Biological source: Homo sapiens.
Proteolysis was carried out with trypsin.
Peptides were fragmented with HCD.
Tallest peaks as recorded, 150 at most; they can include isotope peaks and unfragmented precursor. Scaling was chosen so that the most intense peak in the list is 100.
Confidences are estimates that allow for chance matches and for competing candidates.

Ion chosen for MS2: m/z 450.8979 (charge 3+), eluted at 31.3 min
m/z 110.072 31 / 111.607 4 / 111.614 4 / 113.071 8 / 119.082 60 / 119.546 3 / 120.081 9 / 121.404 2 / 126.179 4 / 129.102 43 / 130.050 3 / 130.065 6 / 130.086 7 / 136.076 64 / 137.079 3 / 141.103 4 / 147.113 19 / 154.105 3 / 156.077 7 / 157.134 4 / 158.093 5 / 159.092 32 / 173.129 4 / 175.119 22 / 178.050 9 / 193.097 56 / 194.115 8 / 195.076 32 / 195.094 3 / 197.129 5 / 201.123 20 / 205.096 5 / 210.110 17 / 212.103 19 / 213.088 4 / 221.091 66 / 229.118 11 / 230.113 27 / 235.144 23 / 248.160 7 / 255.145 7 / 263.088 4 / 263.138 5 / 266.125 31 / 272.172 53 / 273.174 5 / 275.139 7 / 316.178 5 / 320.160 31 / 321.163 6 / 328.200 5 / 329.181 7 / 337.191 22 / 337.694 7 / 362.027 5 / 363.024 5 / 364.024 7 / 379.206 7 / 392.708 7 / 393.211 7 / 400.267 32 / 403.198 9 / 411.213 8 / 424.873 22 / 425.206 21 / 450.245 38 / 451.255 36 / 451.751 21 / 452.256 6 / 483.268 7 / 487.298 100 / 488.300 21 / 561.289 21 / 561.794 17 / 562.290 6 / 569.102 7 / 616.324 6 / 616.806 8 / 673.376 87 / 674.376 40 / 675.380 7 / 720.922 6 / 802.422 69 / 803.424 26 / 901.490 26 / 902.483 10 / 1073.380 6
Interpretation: TQGYVEWSKPR
Certainty: very high, 99%
PTMs: none | Organism: Homo sapiens | Observed mass: 1349.672 Da
Identified fragments: y1 +R = 175.119, y2 +P = 272.172, y3 +K = 400.267, y4 +S = 487.298, y5 +W = 673.376, y5++ = 337.191, y6 +E = 802.422, y7 +V = 901.490, y9++ +GY = 561.289, b2 +TQ = 230.113, y1-NH3 = 158.093, y2-NH3 = 255.145, y4-H2O++ = 235.144, y6-H2O++ = 392.708, y10-NH3++ = 616.806, b2-H2O = 212.103, b2-NH3 = 213.088, int(GY-CO) = 193.097, int(VE-CO) = 201.123, int(GY) = 221.091, int(VE) = 229.118, int(YV) = 263.138, int(GYV) = 320.160, imm. Y = 136.076, imm. W = 159.092, imm. Y isotope = 137.079, y2 isotope = 273.174, int(GYV) isotope = 321.163, y5++ isotope = 337.694, y6-H2O++ isotope = 393.211, y4 isotope = 488.300, y9++ isotope = 561.794, y9++ 2nd isotope = 562.290, y5 isotope = 674.376, y5 2nd isotope = 675.380, y6 isotope = 803.424